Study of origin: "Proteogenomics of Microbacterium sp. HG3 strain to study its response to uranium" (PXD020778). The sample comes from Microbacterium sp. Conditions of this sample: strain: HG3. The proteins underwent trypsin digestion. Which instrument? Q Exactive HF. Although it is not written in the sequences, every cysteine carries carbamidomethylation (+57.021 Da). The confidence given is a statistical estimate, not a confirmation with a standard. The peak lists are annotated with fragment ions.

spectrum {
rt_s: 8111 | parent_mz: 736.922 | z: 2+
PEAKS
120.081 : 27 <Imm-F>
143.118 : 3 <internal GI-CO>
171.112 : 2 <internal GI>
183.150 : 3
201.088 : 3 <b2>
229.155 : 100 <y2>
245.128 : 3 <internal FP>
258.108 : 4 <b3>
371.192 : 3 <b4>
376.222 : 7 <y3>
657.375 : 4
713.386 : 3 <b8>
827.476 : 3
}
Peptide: AEGIAVTAIATVFPL
P(correct): 90%
Formula: C69H113N15O20; Calculated mass: 1471.8286 Da; Matched intensity: 94%; Backbone bonds with an ion: 6 of 14; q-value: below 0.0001; Order not shown by the fragments: A1-E2, A5-A8, I9-V12, P14-L15